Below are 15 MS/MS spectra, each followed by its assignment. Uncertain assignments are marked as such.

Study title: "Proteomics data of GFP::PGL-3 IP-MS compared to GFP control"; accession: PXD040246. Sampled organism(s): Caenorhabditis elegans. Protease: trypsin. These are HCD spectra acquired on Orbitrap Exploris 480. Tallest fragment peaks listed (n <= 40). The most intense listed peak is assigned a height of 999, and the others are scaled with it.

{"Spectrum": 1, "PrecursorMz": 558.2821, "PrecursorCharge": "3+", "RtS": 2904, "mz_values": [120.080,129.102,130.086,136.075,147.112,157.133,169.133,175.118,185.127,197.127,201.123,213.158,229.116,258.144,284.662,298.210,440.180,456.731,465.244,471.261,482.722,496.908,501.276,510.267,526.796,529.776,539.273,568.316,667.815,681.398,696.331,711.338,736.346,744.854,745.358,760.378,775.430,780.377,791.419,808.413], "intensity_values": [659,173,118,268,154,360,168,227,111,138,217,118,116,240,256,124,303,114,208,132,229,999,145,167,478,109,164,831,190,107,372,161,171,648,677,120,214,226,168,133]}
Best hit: IAPGFEEPLIPQAPR + a calcium ion in place of two protons (+37.947 Da) (site open) (high, 90%)
Fragment ions: {"120.080": "Imm-F", "157.133": "a2", "175.118": "y1", "185.127": "b2", "284.662": "y5++", "471.261": "y4", "496.908": "y13+++", "568.316": "y5", "667.815": "y11++", "681.398": "y6", "696.331": "y12++", "736.346": "y13-NH3++", "744.854": "y13++", "745.358": "y13++ M+1", "780.377": "y14++"}

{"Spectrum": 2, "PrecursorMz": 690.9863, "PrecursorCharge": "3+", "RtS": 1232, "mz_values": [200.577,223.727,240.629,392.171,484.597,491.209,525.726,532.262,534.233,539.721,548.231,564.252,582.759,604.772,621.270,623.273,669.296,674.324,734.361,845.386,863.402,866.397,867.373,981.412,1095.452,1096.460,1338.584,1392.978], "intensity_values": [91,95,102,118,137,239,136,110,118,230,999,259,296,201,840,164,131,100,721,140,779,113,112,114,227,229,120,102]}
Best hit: TGVHHYN[Deamidated]GNNIELGTAC[Carbamidomethyl]GR (high, 85%) or TGVHHYNGN[Deamidated]NIELGTAC[Carbamidomethyl]GR (very low, 10%)
The doubt is over which residue is modified.
Mods: deamidation on N7 and carbamidomethylation on C17; Share of listed intensity explained: 78%
Fragment ions (top candidate): {"392.171": "y3", "491.209": "b9++", "532.262": "b5", "539.721": "b10-NH3++", "548.231": "b10++", "564.252": "y5", "604.772": "b11++", "621.270": "y6", "669.296": "b12++", "734.361": "y7", "845.386": "y8-H2O", "863.402": "y8", "867.373": "b8", "981.412": "b9", "1095.452": "b10", "1096.460": "b10 M+1"}

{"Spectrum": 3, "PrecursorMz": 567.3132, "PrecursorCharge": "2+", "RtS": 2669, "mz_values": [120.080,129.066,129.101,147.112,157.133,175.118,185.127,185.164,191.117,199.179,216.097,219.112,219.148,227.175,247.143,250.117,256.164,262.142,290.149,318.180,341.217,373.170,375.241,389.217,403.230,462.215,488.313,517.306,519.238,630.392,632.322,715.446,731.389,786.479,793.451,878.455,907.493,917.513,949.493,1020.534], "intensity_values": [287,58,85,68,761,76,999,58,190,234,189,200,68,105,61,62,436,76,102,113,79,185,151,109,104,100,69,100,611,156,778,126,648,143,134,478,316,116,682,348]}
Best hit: LAAFVLGAT[Formyl]DK (high, 90%)
Mods: formylation on T9; Share of listed intensity explained: 79%
Fragment ions: {"120.080": "Imm-F", "129.066": "internal GA", "129.101": "y1-H2O", "147.112": "y1", "157.133": "a2", "185.127": "b2", "191.117": "internal AF-CO", "219.112": "internal AF", "219.148": "internal FV-CO", "247.143": "internal FV", "256.164": "b3", "262.142": "y2", "290.149": "internal AAF", "318.180": "internal AFV", "341.217": "internal VLGA", "373.170": "y3-H2O", "389.217": "internal AAFV", "403.230": "b4", "462.215": "y4", "519.238": "y5", "632.322": "y6", "731.389": "y7", "878.455": "y8", "949.493": "y9", "1020.534": "y10"}

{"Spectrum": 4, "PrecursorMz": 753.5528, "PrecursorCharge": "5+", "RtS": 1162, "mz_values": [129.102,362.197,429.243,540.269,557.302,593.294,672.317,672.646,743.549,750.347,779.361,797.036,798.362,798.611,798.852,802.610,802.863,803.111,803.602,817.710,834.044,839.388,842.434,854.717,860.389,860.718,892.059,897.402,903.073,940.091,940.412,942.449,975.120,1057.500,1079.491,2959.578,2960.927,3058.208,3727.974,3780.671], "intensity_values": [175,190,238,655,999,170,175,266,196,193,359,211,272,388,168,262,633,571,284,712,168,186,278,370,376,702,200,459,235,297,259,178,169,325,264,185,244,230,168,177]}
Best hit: none found

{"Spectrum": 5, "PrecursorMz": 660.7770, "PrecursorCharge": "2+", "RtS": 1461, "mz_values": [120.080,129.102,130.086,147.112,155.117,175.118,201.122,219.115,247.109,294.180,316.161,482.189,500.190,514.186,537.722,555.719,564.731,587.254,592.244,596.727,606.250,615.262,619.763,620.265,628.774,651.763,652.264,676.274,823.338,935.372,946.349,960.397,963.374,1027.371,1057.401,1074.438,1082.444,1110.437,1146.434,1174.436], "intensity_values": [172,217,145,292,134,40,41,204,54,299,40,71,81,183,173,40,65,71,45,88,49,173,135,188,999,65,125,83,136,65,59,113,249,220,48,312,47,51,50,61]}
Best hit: M[Oxidation]VNHFC[Carbamidomethyl]AEFK with a sodium ion in place of a proton (+21.982 Da); the site is not settled (high, 90%)
Fragment ions: {"120.080": "Imm-F", "129.102": "y1-H2O", "130.086": "y1-NH3", "147.112": "y1", "219.115": "a2", "247.109": "b2", "294.180": "y2", "514.186": "b8++", "537.722": "y8++", "587.254": "y9++", "628.774": "precursor-CH4SO++", "651.763": "precursor-H2O++", "652.264": "precursor-NH3++", "676.274": "y5", "823.338": "y6", "960.397": "y7", "963.374": "b8-CH4SO", "1027.371": "b8", "1074.438": "y8", "1110.437": "b9-CH4SO", "1146.434": "a9", "1174.436": "b9"}

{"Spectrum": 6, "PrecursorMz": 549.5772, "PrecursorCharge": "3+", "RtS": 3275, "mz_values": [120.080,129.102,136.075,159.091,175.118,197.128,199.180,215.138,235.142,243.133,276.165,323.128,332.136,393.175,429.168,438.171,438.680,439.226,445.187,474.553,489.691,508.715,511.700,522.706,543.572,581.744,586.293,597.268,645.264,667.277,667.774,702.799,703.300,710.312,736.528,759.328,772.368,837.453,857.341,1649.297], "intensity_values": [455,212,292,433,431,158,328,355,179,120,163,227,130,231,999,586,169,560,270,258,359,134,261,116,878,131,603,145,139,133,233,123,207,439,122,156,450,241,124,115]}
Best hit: ELAPVDPDWFYTR with a calcium ion in place of two protons (+37.947 Da) (unlocalised) (high, 90%)
Fragment ions: {"120.080": "Imm-F", "136.075": "Imm-Y", "159.091": "Imm-W", "175.118": "y1", "197.128": "internal PV", "215.138": "a2", "243.133": "b2", "276.165": "y2", "439.226": "y3", "445.187": "y10+++", "511.700": "y7++", "543.572": "precursor-H2O+++", "586.293": "y4", "667.277": "y10++", "702.799": "y11++", "703.300": "y11++ M+1", "759.328": "y12++", "772.368": "y5", "857.341": "b8-H2O"}

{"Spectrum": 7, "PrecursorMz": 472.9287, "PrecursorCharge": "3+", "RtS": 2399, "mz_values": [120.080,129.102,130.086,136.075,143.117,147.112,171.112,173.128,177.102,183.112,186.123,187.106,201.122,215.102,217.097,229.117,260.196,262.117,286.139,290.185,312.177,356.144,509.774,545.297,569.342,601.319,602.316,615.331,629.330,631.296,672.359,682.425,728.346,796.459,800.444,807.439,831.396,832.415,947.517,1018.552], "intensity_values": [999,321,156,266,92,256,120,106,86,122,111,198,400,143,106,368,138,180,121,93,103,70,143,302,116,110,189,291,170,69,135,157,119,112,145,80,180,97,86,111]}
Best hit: LDVAAFKPE[Carbamidomethyl]ELK (very low, 25%) or LDVAAFKPEE[Carbamidomethyl]LK (very low, 25%) or LDVAAFK[Carbamidomethyl]PEELK (very low, 20%)
The doubt is over which residue is modified.
Fragment ions (top candidate): {"120.080": "Imm-F", "129.102": "y1-H2O", "130.086": "y1-NH3", "143.117": "internal VA-CO", "147.112": "y1", "171.112": "internal VA", "187.106": "internal DV-CO", "201.122": "a2", "215.102": "internal DV", "229.117": "b2", "260.196": "y2", "286.139": "internal DVA", "509.774": "y8++", "545.297": "y9++", "672.359": "y5", "800.444": "y6", "947.517": "y7", "1018.552": "y8"}

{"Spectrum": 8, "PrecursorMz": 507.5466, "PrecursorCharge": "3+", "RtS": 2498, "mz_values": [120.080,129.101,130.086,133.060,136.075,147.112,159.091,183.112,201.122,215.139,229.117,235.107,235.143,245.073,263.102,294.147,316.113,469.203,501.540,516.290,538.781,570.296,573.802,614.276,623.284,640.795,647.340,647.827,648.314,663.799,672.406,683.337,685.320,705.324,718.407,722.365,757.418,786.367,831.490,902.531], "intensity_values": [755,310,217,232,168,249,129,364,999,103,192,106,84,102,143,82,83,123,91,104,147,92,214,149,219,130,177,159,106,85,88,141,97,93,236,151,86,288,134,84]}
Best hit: no confident match

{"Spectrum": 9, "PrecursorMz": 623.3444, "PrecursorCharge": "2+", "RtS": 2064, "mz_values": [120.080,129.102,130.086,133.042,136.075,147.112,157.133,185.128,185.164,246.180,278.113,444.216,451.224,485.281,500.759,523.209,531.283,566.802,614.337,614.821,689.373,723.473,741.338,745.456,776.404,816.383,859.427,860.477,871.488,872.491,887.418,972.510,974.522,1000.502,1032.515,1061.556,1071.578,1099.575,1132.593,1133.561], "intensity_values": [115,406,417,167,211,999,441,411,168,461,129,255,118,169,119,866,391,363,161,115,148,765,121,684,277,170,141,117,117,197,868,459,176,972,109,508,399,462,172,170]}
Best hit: LASNDPPVALVK and a sodium ion in place of a proton (+21.982 Da), position not fixed by the fragments (high, 90%)
Fragment ions: {"129.102": "y1-H2O", "130.086": "y1-NH3", "147.112": "y1", "157.133": "a2", "185.128": "b2", "246.180": "y2", "523.209": "b5", "531.283": "y10++", "566.802": "y11++", "614.337": "precursor-H2O++", "723.473": "y7", "816.383": "b8", "859.427": "a9", "860.477": "y8", "887.418": "b9", "972.510": "a10", "974.522": "y9", "1000.502": "b10", "1061.556": "y10", "1071.578": "a11", "1099.575": "b11", "1132.593": "y11"}

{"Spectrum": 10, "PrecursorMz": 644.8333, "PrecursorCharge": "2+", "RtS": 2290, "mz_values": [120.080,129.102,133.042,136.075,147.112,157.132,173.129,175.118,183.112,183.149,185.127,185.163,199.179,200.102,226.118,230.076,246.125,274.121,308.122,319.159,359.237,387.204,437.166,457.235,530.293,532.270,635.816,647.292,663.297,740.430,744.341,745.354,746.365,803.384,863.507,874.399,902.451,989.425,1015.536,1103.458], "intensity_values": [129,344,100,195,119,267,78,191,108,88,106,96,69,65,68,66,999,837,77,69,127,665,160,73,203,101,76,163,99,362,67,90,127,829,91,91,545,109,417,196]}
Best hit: C[Carbamidomethyl]LLVGVDNVGS[Formyl]K (high, 90%)
Mods: carbamidomethylation on C1 and formylation on S11; Share of listed intensity explained: 63%
Fragment ions: {"129.102": "y1-H2O", "133.042": "a1", "147.112": "y1", "230.076": "internal DN", "246.125": "a2", "274.121": "b2", "319.159": "y3", "387.204": "b3", "532.270": "y5", "635.816": "precursor-H2O++", "647.292": "y6", "746.365": "y7", "803.384": "y8", "902.451": "y9", "1015.536": "y10"}

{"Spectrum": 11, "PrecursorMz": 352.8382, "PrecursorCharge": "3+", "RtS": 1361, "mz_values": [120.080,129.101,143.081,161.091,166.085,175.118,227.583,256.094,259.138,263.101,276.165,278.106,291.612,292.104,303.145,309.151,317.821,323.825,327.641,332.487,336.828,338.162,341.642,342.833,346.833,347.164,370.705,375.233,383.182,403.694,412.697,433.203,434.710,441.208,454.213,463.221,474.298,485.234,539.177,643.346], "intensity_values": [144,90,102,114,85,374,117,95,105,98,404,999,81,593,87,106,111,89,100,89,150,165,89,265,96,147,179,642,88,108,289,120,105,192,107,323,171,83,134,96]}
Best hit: STINEVVTR, carrying a calcium ion in place of two protons (+37.947 Da) at an undetermined site (high, 90%)
Fragment ions: {"161.091": "a2", "175.118": "y1", "259.138": "y2-NH3", "276.165": "y2", "323.825": "y8+++", "346.833": "precursor-H2O+++", "347.164": "precursor-NH3+++", "375.233": "y3", "434.710": "y7++", "474.298": "y4", "485.234": "y8++"}

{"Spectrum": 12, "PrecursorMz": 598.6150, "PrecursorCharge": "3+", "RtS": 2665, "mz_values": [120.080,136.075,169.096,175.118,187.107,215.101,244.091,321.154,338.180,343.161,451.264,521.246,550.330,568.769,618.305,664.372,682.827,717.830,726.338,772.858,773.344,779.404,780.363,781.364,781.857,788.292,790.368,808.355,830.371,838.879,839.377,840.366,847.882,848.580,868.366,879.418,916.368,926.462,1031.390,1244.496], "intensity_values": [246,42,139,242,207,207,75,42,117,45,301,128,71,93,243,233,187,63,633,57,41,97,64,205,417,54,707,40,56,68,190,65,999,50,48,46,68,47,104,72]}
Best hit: unassigned

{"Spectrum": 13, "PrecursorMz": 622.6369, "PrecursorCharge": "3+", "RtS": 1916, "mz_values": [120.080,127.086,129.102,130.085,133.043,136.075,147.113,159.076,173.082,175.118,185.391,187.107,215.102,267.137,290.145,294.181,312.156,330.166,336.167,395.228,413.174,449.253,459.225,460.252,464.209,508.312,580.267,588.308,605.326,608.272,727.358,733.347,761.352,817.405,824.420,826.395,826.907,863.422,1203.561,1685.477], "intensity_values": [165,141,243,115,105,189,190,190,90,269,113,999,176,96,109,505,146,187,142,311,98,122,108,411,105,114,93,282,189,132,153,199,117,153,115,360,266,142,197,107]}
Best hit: DVPTHLAEE[Carbamidomethyl]TQQGLDR (moderate, 70%)
Fragment ions: {"175.118": "y1", "187.107": "a2", "215.102": "b2", "290.145": "y2", "312.156": "b3", "336.167": "internal PTH", "460.252": "y4", "588.308": "y5", "727.358": "y12++", "817.405": "y7", "826.395": "y14++", "863.422": "b8", "1203.561": "y10"}

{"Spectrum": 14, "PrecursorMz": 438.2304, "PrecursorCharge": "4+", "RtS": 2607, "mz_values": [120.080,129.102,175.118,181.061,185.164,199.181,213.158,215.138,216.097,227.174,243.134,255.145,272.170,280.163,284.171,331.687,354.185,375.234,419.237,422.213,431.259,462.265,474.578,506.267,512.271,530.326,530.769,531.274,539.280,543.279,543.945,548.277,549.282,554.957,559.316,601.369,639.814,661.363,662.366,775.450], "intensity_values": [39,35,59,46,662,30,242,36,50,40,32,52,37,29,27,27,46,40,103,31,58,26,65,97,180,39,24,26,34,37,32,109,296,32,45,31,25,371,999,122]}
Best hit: SQLLVVRPEMPSSLR and a calcium ion in place of two protons (+37.947 Da), position not fixed by the fragments (low, 40%)
Fragment ions: {"175.118": "y1", "216.097": "b2", "280.163": "y5++", "375.234": "y3", "462.265": "y4", "474.578": "y12+++", "512.271": "y13+++", "530.769": "b9++", "531.274": "b9++ M+1", "554.957": "y14+++", "559.316": "y5"}

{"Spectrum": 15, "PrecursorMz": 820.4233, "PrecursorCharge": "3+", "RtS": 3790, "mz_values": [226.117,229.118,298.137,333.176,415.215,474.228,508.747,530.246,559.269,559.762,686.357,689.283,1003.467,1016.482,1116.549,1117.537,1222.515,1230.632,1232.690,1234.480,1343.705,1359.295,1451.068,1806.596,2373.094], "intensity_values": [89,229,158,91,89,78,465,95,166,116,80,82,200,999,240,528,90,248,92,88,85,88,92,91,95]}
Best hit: IDSVDPFTQLLLTPQEESIE[Carbamidomethyl]K (very low, 30%)
Fragment ions: {"226.117": "internal PQ", "229.118": "b2", "298.137": "b3-H2O", "333.176": "y2", "415.215": "b4", "508.747": "y8++", "530.246": "b5", "559.269": "y9++", "1003.467": "b9", "1016.482": "y8", "1116.549": "b10", "1117.537": "y9", "1230.632": "y10", "1343.705": "y11"}